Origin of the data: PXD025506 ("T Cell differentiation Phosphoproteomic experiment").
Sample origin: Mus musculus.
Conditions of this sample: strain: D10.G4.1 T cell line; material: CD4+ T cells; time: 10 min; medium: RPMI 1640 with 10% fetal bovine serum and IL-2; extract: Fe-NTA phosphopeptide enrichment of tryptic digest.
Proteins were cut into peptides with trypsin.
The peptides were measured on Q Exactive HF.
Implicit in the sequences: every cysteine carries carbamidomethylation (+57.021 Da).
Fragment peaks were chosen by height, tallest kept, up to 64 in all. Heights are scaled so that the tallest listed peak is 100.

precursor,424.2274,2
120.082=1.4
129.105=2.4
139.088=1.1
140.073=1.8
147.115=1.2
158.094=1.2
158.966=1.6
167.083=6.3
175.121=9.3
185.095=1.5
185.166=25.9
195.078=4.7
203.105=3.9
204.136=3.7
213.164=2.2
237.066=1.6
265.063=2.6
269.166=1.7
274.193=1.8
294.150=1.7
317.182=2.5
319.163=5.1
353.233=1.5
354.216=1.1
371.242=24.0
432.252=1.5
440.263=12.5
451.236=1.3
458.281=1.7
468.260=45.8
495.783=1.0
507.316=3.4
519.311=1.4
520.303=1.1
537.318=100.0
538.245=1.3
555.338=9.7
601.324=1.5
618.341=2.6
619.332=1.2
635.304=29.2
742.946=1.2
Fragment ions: y1-NH3 (158.094), y1 (175.121), a2 (185.166), y5-H3PO4²⁺ (269.166), y3-NH3 (354.216), y3 (371.242), y4-H3PO4 (440.263), y5-H3PO4 (537.318), y4 (538.245), y5 (635.304)
Top hit: VIPS(+79.97)PVR (probable, 95%)
Precursor error: +4.5 ppm; Matched intensity: 63%; Protein match: Bromodomain PHD finger transcription factor (Bptf, A2A654); Location: 1671-1677; Species: Mus musculus; Neutral mass: 846.440 Da